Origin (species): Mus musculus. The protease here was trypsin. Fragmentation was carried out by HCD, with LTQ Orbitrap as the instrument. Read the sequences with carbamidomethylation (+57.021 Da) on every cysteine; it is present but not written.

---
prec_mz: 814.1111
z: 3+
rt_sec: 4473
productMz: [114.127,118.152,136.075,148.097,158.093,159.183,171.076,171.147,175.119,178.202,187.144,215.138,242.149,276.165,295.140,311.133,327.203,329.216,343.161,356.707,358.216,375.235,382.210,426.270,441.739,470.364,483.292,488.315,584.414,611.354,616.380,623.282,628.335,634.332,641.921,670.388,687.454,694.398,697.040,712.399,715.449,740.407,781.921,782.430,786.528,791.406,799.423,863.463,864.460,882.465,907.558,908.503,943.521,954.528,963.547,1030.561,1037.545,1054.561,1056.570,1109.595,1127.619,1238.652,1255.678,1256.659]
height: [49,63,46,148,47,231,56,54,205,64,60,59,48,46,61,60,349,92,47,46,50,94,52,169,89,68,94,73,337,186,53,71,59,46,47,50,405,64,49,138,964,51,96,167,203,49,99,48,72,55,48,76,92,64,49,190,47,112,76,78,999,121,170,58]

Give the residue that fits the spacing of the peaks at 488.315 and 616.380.
Between the peaks lies a gap of 128.065, matching glutamine (Q), for which the residue mass is 128.059.

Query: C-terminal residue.
Arginine, i.e. R.

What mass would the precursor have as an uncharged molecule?
Subtract 1.00728 from the m/z and multiply the result by 3: 2439.311 Da.

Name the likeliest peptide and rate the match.
[Dimethyl]-GLQVGQTSTATIQPSQQAQIVTR
Confidence in the match: 90%
Not ruled out: -

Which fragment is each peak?
y1-NH3	158.093
a2	171.147
y1	175.119
int. TI-CO	187.144
int. TI	215.138
int. LQ	242.149
y2	276.165
b3	327.203
y3-NH3	358.216
y3	375.235
b4	426.270
b5	483.292
y4	488.315
b6	611.354
y5	616.380
y11²⁺	628.335
y6-NH3	670.388
b7-H2O	694.398
b7	712.399
b8	799.423
b9-H2O	882.465
y8	943.521
y9	1030.561
b11-H2O	1054.561
y10-H2O	1109.595
y10	1127.619
y11-NH3	1238.652
y11	1255.678

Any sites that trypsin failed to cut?
Missed sites: 0.

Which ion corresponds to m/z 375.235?
The ion observed at m/z 375.235 is y3. It represents the last 3 residues (VTR), charge 1+.